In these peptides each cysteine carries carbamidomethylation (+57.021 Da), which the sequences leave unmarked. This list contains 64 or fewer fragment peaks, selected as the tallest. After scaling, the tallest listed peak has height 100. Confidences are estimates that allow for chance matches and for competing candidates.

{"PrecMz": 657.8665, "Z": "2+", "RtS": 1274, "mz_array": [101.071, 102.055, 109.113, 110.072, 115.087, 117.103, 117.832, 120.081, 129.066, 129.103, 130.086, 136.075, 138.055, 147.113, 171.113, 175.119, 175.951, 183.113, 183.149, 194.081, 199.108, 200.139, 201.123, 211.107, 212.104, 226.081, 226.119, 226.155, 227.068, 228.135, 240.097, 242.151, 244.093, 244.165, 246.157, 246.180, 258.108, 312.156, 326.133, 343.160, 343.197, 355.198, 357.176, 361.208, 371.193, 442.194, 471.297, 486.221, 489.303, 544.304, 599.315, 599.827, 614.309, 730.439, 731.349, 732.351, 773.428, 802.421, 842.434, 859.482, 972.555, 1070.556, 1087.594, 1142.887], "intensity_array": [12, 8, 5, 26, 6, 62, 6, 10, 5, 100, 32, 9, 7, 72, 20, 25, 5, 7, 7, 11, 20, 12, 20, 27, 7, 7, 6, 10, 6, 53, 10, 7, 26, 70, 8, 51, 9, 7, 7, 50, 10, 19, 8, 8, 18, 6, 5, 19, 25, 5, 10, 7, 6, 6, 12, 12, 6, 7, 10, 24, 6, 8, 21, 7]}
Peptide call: VQDIEQLKDVK
Probability: 99%
PTMs: none | Formula: C57H99N15O20 | Error: -0.5 ppm | Explained intensity: 53% | Backbone bonds with an ion: 8 of 10 | Protein match: Sister chromatid cohesion protein PDS5 homolog B (PDS5B, Q9NTI5) | Precursor neutral mass: 1313.718 Da | Order taken from the database: V1-Q2, Q6-L7
Assignments: y1-18 = 129.103, y1 = 147.113, b2 = 228.135, y2 = 246.180, b3 = 343.160, y1-17 = 130.086, b2-17 = 211.107, y4 = 489.303, y7 = 859.482, y9 = 1087.594, int(QDIE) = 486.221, int(IEQ) = 371.193, a2 = 200.139, immonium Q = 101.071, y3-18 = 343.197, y3 = 361.208, int(QDI) = 357.176, immonium E = 102.055, y9-17 = 1070.556, b3-17 = 326.133, y10-17^2 = 599.827, y8 = 972.555, y6 = 730.439, y9^2 = 544.304, y4-18 = 471.297

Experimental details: The analysed material came from Homo sapiens. Experimental condition: strain: HUVEC (primary human umbilical vein endothelial cells); material: endothelial cells; treatment: interleukin 1-beta; extract: nuclear protein fraction; method: label-free DDA, Q Exactive. Protease used: trypsin. Which fragmentation method? HCD.